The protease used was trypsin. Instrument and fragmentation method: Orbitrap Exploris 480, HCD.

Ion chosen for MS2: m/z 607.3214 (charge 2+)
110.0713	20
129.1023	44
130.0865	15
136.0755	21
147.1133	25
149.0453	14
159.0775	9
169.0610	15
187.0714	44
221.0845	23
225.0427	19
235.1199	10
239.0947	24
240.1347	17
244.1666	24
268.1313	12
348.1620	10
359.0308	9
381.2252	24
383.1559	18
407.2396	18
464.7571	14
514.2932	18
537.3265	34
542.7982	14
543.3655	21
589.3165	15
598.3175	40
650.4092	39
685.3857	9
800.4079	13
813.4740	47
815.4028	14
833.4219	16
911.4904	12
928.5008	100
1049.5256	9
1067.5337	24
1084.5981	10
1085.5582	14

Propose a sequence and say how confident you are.
1. EGVDYIRPHK, probability 99%

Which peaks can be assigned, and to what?
immonium H = 110.0713 | y1-H2O = 129.1023 | y1-NH3 = 130.0865 | immonium Y = 136.0755 | y1 = 147.1133 | a2 = 159.0775 | b2-H2O = 169.0610 | b2 = 187.0714 | int(PH) = 235.1199 | b3-H2O = 268.1313 | y3 = 381.2252 | b4-H2O = 383.1559 | y6(2+) = 407.2396 | y7(2+) = 464.7571 | y8(2+) = 514.2932 | y4 = 537.3265 | y9(2+) = 542.7982 | prec-H2O(2+) = 598.3175 | y5 = 650.4092 | y6 = 813.4740 | b7-H2O = 815.4028 | b7 = 833.4219 | y7 = 928.5008 | b9-H2O = 1049.5256 | b9 = 1067.5337 | y9 = 1084.5981

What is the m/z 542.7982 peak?
The peak at m/z 542.7982 comes from y9(2+), that is, the last 9 residues (GVDYIRPHK), charge 2+.

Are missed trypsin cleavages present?
No missed cleavages.

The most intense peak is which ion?
For m/z 928.5008, the assignment is y7: the last 7 residues (DYIRPHK), charge 1+.

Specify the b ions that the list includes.
b2, b7 and b9.